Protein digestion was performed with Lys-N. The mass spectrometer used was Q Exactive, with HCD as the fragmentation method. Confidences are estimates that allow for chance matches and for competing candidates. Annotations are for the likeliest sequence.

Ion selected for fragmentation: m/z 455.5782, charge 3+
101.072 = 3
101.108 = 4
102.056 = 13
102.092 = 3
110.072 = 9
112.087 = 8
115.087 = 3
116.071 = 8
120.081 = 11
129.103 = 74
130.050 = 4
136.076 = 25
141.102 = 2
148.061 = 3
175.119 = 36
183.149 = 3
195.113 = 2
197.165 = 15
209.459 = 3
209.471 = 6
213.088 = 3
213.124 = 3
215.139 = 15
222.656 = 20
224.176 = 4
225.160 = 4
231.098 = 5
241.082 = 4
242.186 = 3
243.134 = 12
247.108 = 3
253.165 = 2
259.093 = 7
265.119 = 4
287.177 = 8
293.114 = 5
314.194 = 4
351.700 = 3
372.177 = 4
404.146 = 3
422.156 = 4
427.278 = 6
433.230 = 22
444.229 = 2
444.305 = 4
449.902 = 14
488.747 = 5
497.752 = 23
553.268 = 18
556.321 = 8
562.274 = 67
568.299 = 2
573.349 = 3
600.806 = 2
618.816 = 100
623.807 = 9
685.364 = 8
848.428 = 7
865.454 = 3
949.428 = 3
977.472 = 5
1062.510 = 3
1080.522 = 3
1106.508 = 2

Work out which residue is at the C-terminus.
The residue is arginine (R).

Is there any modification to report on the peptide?
No, nothing to report.

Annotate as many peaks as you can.
y1 +R 175.119; y3 +IR 444.305; y3++ 222.656; y4 +E 573.349; y4++ 287.177; y5++ +E 351.700; y6 +Y 865.454; y6++ 433.230; y7++ +E 497.752; y8++ +E 562.274; y9++ +L 618.816; b2 +KL 242.186; y2-NH3 314.194; y3-NH3 427.278; y4-NH3 556.321; y5-NH3 685.364; y6-NH3 848.428; y7-NH3 977.472; y7-H2O++ 488.747; y8-NH3 1106.508; y8-H2O++ 553.268; b2-H2O 224.176; b2-NH3 225.160; a1 101.108; precursor-NH3+++ 449.902; int. LE-CO 215.139; int. EE-CO 231.098; int. EE-H2O 241.082; int. LE 243.134; int. EE 259.093; int. EY-CO 265.119; int. EY 293.114; int. LEE 372.177; int. EEY-H2O 404.146; int. EEY 422.156; imm E 102.056; imm R-NH3 112.087; imm Y 136.076

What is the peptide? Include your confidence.
KLEEYEEIRR, confident

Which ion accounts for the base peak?
mz=618.816; ion=y9++; description=the last 9 residues (LEEYEEIRR), charge 2+

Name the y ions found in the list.
y1, y3, y4, y5, y6, y7, y8 and y9.

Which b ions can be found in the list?
b2.